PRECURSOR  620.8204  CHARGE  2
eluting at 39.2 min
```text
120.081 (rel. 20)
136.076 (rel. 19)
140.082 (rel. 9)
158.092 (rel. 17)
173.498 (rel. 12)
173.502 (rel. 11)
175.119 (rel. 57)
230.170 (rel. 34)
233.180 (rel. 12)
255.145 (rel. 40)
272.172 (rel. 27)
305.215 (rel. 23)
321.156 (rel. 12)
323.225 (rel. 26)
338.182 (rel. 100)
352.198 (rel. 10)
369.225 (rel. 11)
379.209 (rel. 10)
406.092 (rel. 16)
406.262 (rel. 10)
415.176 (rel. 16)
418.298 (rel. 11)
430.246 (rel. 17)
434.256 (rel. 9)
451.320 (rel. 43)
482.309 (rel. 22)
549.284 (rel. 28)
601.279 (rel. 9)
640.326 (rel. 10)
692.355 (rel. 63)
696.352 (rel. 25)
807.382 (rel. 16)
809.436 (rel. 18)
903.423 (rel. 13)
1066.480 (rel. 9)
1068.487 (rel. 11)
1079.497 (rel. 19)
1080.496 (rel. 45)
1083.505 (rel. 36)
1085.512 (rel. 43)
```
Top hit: [+304.2071]-EDFIC[+57.0215]PR
Reliability: high, 99%
Competing matches: none in contention
Mods: a TMTpro tag on the N-terminus and carbamidomethylation on C5
Elemental formula: C48[13C]7H86N12[15N]2O16S
Precursor mass error: +1.6 ppm
Share of listed intensity explained: 39%
Bonds covered: 6 of 6
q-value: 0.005
Protein match: SANT and BTB domain regulator of class switch recombination (Sanbr, A1A5R8)
Protein positions: 160-166
Species: Rattus norvegicus
Observed mass: 1239.626 Da
Residues the ladder does not order: none
Fragment annotation: 120.081 (immonium F); 158.092 (y1-NH3); 175.119 (y1); 255.145 (y2-NH3); 272.172 (y2); 305.215 (cleaved tag); 406.262 (a1); 415.176 (y3-NH3); 434.256 (b1); 549.284 (b2); 692.355 (y5); 696.352 (b3); 807.382 (y6); 809.436 (b4)

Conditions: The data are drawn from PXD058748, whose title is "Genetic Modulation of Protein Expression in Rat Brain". The material is from Rattus norvegicus. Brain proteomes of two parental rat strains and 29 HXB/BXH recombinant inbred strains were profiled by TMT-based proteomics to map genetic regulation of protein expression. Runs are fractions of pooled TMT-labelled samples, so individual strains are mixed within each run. Sample conditions: material: whole brain. The peptides come from proteins digested with trypsin. These are HCD spectra acquired on Orbitrap Fusion.